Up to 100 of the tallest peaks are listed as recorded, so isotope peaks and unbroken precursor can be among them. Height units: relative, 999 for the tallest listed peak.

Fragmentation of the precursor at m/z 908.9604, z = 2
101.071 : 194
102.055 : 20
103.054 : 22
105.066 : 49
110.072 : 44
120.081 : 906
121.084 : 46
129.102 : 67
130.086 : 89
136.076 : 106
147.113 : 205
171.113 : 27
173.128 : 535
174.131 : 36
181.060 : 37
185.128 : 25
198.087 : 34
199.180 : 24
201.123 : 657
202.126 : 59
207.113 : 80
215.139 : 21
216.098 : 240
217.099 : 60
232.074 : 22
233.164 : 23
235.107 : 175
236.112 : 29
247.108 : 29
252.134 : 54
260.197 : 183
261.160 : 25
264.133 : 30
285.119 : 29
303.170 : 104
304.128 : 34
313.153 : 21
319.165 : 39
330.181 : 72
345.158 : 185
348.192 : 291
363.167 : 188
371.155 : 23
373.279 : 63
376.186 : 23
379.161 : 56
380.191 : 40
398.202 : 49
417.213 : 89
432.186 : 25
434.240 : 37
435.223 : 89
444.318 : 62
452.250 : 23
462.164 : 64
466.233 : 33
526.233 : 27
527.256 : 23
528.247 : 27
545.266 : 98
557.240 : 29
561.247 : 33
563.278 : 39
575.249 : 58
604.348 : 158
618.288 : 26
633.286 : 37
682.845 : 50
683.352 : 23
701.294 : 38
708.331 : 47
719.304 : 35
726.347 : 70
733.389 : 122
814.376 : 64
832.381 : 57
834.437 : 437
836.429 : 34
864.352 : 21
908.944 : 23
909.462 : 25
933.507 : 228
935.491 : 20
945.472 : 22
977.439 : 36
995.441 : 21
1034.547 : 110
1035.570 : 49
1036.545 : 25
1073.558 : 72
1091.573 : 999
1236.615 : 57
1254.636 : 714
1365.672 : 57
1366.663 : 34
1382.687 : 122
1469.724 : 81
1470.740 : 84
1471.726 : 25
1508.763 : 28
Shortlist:
  SLFSQYGTVTEC(cam)AIIK - secure
Modifications: carbamidomethylation on C12 | Molecular formula: C81H129N19O26S | Mass error: -0.8 ppm | Cleavages seen: 14 of 15 | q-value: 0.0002 | Species: Danio rerio | Residues whose order the peaks leave open: S1-L2
Fragment annotation:
* 147.11 = y1
* 260.20 = y2
* 373.28 = y3
* 444.32 = y4
* 604.35 = y5
* 733.39 = y6
* 834.44 = y7
* 933.51 = y8
* 1034.55 = y9
* 1091.57 = y10
* 1254.64 = y11
* 1382.69 = y12
* 1469.72 = y13
* 201.12 = b2
* 348.19 = b3
* 435.22 = b4
* 563.28 = b5
* 726.35 = b6
* 129.10 = y1-H2O
* 130.09 = y1-NH3
* 1073.56 = y10-H2O
* 1236.62 = y11-H2O
* 1365.67 = y12-NH3
* 682.85 = y12-H2O++
* 330.18 = b3-H2O
* 417.21 = b4-H2O
* 545.27 = b5-H2O
* 708.33 = b6-H2O
* 173.13 = a2
* 185.13 = int(AI)
* 198.09 = int(SQ-H2O)
* 207.11 = int(FS-CO)
* 216.10 = int(SQ)
* 217.10 = int(FS-H2O)
* 232.07 = int(C(cam)A)
* 233.16 = int(LF-CO)
* 235.11 = int(FS)
* 261.16 = int(LF)
* 345.16 = int(C(cam)AI)
* 363.17 = int(FSQ)
* 379.16 = int(SQY)
* 462.16 = int(TEC(cam)A)
* 101.07 = Q immonium
* 102.06 = E immonium
* 120.08 = F immonium
* 136.08 = Y immonium
* 121.08 = F immonium 13C
* 174.13 = a2 13C
* 202.13 = b2 13C
* 236.11 = int(FS) 13C
* 683.35 = y12-H2O++ 13C
* 1470.74 = y13 13C

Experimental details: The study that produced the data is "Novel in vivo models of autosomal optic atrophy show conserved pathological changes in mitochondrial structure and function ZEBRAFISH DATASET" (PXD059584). Sample: Danio rerio. Proteolysis: trypsin. MS instrument: Q Exactive. Fragment peaks have been charge-reduced to 1+ wherever their charge could be determined.